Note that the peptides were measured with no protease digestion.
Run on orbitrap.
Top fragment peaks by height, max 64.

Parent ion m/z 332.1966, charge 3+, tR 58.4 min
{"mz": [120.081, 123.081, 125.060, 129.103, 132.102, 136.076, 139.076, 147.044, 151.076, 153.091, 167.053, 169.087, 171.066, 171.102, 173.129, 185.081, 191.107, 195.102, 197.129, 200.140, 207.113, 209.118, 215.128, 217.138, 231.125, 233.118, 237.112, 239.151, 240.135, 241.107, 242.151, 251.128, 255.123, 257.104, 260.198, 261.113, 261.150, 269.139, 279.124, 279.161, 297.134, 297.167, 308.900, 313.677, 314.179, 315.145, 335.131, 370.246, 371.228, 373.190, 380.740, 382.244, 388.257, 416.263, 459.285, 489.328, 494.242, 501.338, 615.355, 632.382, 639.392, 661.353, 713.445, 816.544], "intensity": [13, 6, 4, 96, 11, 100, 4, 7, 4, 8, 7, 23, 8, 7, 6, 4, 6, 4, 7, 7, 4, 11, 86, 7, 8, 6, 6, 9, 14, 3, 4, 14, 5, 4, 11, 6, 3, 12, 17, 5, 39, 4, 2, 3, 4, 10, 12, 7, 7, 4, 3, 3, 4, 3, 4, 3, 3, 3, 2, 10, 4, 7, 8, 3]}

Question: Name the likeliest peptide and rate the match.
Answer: YAKMIQKL
Reliability: firm
Other contenders: -

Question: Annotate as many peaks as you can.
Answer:
  136.076 Y immonium
  260.198 y2
  132.102 y1
  632.382 y5
  371.228 y3-NH3
  370.246 y3-H2O
  207.113 a2
  373.190 MIQ internal
  388.257 y3
  416.263 y7^2
  501.338 y4
  494.242 b4
  380.740 y6^2
  615.355 y5-NH3

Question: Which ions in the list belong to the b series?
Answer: b4.

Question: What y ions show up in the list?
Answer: y1, y2, y3, y4, y5, y6 and y7.

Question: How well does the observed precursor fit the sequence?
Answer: Expected m/z 332.1967; deviation -0.2 ppm.